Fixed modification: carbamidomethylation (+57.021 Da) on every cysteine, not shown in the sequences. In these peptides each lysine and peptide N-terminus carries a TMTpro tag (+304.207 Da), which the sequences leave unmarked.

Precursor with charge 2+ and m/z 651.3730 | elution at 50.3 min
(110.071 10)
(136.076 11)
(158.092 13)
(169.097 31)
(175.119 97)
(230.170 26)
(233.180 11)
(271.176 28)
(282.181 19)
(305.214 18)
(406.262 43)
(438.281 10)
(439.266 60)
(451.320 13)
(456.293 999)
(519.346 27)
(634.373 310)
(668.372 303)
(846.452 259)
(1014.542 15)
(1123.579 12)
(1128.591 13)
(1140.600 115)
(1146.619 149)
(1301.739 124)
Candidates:
#1 TLDPDPAIR	confident
Theoretical neutral mass: 1300.7312 Da; Protein match: Exportin-2 (Cse1l, A0ABK0L107); Location: 18-26; Species: Rattus norvegicus; Neutral mass: 1300.731 Da; Residues the ladder does not order: P4-D5, P6-A7
Fragment annotation: 158.092 = y1-NH3; 169.097 = int(PA); 175.119 = y1; 271.176 = y2-NH3; 282.181 = int(PAI); 305.214 = tag ion; 406.262 = b1; 438.281 = y4-H2O; 439.266 = y4-NH3; 456.293 = y4; 519.346 = b2; 634.373 = b3; 668.372 = y6; 846.452 = b5; 1014.542 = b7; 1301.739 = precursor

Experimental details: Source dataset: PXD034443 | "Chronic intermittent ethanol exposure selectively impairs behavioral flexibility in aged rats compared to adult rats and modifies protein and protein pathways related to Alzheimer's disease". Organism(s): Rattus norvegicus. The sample: material: hippocampus; time: young adult (8 weeks old at start); tmt mix: ethanol gavage and water gavage rats; fraction: 16. Proteins were cut into peptides with trypsin. Instrument: Q Exactive HF.